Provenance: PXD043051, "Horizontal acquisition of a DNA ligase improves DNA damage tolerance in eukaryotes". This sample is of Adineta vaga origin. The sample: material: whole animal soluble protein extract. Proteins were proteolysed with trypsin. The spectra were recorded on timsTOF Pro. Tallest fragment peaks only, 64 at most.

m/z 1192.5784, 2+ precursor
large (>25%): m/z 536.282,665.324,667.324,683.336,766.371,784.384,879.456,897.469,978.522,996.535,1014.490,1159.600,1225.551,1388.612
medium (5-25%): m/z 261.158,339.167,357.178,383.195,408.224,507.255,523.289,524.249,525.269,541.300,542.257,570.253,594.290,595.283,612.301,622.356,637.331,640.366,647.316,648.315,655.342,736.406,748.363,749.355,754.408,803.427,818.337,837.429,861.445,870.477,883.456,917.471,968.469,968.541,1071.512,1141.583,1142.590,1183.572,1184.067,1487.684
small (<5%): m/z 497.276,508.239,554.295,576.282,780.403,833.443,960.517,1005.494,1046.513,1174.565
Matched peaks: y2 (261.158) | y3 (408.224) | y4 (536.282) | y5 (667.324) | y6 (780.403) | y7 (837.429) | y8 (968.469) | y10 (1225.551) | y11 (1388.612) | y12 (1487.684) | y18^2 (1014.490) | y19^2 (1071.512) | b3 (357.178) | b5 (525.269) | b6 (612.301) | b7 (683.336) | b8 (784.384) | b9 (897.469) | b10 (996.535) | b11 (1159.600) | y18-H2O^2 (1005.494) | b3-H2O (339.167) | b5-H2O (507.255) | b5-NH3 (508.239) | b6-H2O (594.290) | b7-H2O (665.324) | b8-H2O (766.371) | b9-H2O (879.456) | b10-H2O (978.522) | b11-H2O (1141.583) | a5 (497.276) | a7 (655.342) | a10 (968.541) | precursor-H2O^2 (1183.572) | precursor-NH3^2 (1184.067) | internal PASATL (541.300) | b11-H2O iso1 (1142.590)
Candidate: EINPASATLVYPC(+57.02)MGIMQFNK (confident, 99%)
Calculated mass: 2383.1374 Da
Explained intensity: 80%
Bonds covered: 16 of 20
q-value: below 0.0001
Neutral mass: 2383.142 Da
Stretches of unproven order: E1-I2, P4-A5, P12-C13, N20-K21